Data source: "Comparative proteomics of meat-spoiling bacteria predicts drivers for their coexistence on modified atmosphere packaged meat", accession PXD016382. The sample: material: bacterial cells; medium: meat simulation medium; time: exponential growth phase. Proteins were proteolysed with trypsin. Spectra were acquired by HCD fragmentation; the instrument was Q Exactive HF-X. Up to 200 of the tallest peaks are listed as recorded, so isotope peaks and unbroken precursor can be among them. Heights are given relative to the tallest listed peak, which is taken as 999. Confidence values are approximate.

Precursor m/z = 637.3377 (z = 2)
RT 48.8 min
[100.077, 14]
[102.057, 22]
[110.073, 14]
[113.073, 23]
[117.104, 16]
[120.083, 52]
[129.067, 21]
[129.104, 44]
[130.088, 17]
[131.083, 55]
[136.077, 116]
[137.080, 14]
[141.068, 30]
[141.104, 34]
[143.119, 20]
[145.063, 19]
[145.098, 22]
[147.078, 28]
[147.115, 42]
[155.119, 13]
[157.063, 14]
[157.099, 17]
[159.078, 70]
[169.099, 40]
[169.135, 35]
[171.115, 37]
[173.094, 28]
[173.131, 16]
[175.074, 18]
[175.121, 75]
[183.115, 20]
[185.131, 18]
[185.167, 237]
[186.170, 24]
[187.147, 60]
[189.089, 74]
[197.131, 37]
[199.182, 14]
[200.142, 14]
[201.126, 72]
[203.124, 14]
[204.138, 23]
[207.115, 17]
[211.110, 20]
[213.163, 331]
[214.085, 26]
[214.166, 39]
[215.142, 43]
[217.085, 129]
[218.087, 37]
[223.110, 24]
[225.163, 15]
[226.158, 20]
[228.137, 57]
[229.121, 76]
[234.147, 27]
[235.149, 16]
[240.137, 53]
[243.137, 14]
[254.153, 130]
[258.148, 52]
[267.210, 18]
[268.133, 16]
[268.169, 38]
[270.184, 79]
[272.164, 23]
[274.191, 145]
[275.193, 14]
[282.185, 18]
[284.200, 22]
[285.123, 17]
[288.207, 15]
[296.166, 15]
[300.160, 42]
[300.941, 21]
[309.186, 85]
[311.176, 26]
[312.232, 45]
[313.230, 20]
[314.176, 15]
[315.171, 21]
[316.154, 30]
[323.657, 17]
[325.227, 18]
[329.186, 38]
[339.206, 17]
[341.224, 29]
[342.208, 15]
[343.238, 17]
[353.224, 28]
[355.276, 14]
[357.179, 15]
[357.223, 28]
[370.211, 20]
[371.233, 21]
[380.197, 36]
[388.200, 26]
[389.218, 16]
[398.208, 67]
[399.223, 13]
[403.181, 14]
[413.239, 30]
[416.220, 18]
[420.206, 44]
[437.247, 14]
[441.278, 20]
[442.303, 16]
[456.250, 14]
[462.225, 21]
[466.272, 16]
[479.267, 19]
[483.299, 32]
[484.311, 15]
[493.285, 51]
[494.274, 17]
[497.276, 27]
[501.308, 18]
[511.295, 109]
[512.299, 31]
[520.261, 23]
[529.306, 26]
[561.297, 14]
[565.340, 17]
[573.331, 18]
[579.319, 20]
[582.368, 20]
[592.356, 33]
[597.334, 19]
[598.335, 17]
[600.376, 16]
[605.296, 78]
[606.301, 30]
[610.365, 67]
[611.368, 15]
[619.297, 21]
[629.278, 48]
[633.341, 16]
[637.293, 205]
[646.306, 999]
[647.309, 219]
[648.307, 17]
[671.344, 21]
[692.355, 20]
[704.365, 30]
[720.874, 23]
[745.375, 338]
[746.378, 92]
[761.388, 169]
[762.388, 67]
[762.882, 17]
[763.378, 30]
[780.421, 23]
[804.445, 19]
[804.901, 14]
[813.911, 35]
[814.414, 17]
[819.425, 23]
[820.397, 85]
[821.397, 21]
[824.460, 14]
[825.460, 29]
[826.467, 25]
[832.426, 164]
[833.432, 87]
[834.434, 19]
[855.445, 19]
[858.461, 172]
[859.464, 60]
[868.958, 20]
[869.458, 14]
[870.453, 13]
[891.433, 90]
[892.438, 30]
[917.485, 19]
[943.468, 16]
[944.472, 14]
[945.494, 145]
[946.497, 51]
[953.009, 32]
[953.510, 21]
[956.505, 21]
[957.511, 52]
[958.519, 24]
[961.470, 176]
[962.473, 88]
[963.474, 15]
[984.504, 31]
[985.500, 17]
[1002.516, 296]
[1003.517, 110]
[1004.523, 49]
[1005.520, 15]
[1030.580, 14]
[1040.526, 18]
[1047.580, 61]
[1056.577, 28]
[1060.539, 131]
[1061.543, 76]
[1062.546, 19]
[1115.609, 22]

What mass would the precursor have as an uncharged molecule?
Computed: 1272.661 Da. Method: (m/z − 1.00728) × 2.

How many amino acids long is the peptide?
Peptide length = 12 residues.

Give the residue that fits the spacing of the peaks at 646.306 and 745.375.
Difference 99.069, in line with valine (V) (residue mass 99.068).

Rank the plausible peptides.
GTLGSLVPENMR
Confidence: confident, 99%

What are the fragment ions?
102.057 [imm E], 131.083 [a2], 141.068 [b2-H2O], 143.119 [LG-CO internal], 145.063 [GS internal], 159.078 [b2], 169.135 [VP-CO internal], 171.115 [LG internal], 173.131 [SL-CO internal], 175.121 [y1], 183.115 [SL-H2O internal], 187.147 [TL-CO internal], 197.131 [VP internal], 201.126 [SL internal], 215.142 [TL internal], 240.137 [LGS-H2O internal], 254.153 [b3-H2O], 258.148 [LGS internal], 272.164 [b3], 311.176 [b4-H2O], 329.186 [b4], 371.233 [LGSL internal], 398.208 [b5-H2O], 403.181 [y3-NH3], 416.220 [b5], 420.206 [y3], 501.308 [a6], 511.295 [b6-H2O], 512.299 [b6-H2O 13C], 529.306 [b6], 610.365 [b7-H2O], 611.368 [b7-H2O 13C], 629.278 [y5-NH3], 646.306 [y5], 647.309 [y5 13C], 648.307 [y5 13C2], 745.375 [y6], 746.378 [y6 13C], 858.461 [y7], 859.464 [y7 13C], 945.494 [y8], 946.497 [y8 13C], 984.504 [y9-H2O], 985.500 [y9-H2O 13C], 1002.516 [y9], 1003.517 [y9 13C], 1004.523 [y9 13C2], 1005.520 [y9 13C3], 1115.609 [y10]
Looks chimeric with: VLVEAGVSEDVR [z=2] - 213.163 [b2], 274.191 [y2], 312.232 [b3], 389.218 [y3], 441.278 [b4], 605.296 [y5], 704.365 [y6], 761.388 [y7], 832.426 [y8], 961.470 [y9], 1060.539 [y10]